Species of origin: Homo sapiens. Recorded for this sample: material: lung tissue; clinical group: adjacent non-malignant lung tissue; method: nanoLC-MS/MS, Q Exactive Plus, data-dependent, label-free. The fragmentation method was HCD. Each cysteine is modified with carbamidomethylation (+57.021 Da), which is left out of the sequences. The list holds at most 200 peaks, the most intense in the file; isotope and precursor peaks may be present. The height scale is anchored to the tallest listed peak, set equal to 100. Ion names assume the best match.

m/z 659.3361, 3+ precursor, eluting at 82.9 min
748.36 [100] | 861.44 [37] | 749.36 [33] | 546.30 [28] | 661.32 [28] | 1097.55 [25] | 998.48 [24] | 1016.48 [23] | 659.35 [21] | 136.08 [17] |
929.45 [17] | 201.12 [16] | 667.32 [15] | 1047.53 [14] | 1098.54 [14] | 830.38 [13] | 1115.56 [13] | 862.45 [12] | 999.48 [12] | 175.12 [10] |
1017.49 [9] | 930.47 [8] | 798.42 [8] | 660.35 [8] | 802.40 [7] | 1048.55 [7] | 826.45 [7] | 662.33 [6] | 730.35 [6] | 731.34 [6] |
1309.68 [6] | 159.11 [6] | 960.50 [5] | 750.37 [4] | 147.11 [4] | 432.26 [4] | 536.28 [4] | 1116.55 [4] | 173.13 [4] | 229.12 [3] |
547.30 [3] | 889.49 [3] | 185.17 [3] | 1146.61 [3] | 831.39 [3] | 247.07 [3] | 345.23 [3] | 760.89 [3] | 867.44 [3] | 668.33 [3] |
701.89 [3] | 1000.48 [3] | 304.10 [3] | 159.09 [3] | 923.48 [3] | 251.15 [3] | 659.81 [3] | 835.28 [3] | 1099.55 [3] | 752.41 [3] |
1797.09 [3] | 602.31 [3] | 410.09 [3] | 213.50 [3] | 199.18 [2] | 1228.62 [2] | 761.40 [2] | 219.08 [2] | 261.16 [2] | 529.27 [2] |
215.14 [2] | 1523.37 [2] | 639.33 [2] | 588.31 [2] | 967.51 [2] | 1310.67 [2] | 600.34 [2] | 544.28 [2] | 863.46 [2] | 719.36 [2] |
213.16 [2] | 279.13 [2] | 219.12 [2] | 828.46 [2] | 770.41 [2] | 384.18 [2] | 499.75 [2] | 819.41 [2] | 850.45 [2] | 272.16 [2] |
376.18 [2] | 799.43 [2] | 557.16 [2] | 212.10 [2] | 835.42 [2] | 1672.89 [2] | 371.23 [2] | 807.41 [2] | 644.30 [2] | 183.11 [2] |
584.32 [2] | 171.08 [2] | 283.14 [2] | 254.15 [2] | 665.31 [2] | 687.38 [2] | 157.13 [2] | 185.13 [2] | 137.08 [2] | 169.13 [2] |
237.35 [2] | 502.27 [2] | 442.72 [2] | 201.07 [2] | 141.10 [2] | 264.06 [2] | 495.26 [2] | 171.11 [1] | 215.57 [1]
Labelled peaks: 175.12: y1 +R, 345.23: y3 +GL, 432.26: y4 +S, 546.30: y5 +N, 661.32: y6 +D, 748.36: y7 +S, 861.44: y8 +I, 960.50: y9 +V, 1047.53: y10 +S, 1146.61: y11 +V, 1309.68: y12 +Y, 1672.89: y15 +LLH, 247.07: b2 +MD, 304.10: b3 +G, 667.32: b6 +LLH, 830.38: b7 +Y, 929.45: b8 +V, 1016.48: b9 +S, 1115.56: b10 +V, 1228.62: b11 +I, 529.27: y5-NH3, 644.30: y6-NH3, 730.35: y7-H2O, 731.34: y7-NH3, 998.48: b9-H2O, 499.75: b9-H2O++, 1097.55: b10-H2O, 219.08: a2, 171.11: internal GL, 173.13: internal IS-CO, 183.11: internal IS-H2O, 185.17: internal VI-CO, 201.12: internal IS, 213.16: internal VI, 251.15: internal LH, 136.08: immonium Y, 137.08: immonium Y 13C, 547.30: y5 13C, 662.33: y6 13C, 668.33: b6 13C, 749.36: y7 13C, 750.37: y7 13C2, 831.39: b7 13C, 862.45: y8 13C, 999.48: b9-H2O 13C, 1000.48: b9-H2O 13C2, 1017.49: b9 13C, 1098.54: b10-H2O 13C, 1099.55: b10-H2O 13C2, 1310.67: y12 13C
Best hit: MDGLLHYVSVISDNSGLR [near certain]
Molecular formula: C85H138N24O28S | Precursor error: +1.6 ppm | Protein match: Laminin subunit alpha-3 (LAMA3, Q16787) | Position in protein: 2844-2861 | Taxon: Homo sapiens | Precursor neutral mass: 1974.986 Da | Order not fixed by the main ion series: M1-D2, L4-H6, G16-L17